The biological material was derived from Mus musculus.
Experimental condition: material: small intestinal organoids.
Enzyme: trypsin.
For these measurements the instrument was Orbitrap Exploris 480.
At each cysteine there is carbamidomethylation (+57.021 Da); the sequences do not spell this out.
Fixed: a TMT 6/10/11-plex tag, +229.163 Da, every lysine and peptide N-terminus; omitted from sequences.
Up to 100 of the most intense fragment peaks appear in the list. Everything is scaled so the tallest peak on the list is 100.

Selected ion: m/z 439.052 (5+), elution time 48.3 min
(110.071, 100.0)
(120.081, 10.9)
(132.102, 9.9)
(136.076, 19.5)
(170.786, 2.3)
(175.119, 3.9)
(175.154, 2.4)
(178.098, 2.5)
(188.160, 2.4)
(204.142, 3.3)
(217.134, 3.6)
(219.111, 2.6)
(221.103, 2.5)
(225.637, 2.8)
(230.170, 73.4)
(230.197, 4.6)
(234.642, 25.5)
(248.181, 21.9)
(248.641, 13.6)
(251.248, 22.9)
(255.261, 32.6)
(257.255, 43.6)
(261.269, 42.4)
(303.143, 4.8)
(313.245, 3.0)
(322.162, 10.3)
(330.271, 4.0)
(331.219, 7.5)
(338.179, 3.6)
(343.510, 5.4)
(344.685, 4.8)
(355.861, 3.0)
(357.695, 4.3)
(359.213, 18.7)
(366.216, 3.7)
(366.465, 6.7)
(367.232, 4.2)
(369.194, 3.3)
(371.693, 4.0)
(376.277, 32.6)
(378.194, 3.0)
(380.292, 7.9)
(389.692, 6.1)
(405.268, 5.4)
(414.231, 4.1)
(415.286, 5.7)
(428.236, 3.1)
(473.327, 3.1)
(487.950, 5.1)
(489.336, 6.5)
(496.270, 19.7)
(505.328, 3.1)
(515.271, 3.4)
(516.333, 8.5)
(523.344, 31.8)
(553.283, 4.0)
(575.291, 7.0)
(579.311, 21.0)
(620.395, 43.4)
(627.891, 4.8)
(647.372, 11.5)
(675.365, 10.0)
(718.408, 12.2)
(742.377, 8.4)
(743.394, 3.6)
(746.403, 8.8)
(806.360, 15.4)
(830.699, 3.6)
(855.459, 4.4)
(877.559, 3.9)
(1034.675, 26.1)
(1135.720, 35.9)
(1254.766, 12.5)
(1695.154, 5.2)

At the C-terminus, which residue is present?
K = lysine.

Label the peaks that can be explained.
376.28 -> y1; 523.34 -> y2; 620.40 -> y3; 489.34 -> y4++; 1034.68 -> y5; 1135.72 -> y6; 359.21 -> b1; 496.27 -> b2; 248.64 -> b2++; 322.16 -> b3++; 806.36 -> b4; 1254.77 -> y7-H2O; 627.89 -> y7-H2O++; 579.31 -> b3-CH4SO; 742.38 -> b4-CH4SO; 855.46 -> b5-CH4SO; 331.22 -> a1; 415.29 -> internal-GK; 516.33 -> internal-TGK; 110.07 -> H immonium; 120.08 -> F immonium; 136.08 -> Y immonium; 230.17 -> cleaved tag

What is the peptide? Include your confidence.
EHM(ox)YIHTGKPFK [very strong]

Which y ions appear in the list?
y1, y2, y3, y4, y5 and y6.

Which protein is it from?
Zinc finger and BTB domain containing 2 (Zbtb2, Q3V3W4), residues 380 to 391.

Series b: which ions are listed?
b1, b2, b3 and b4.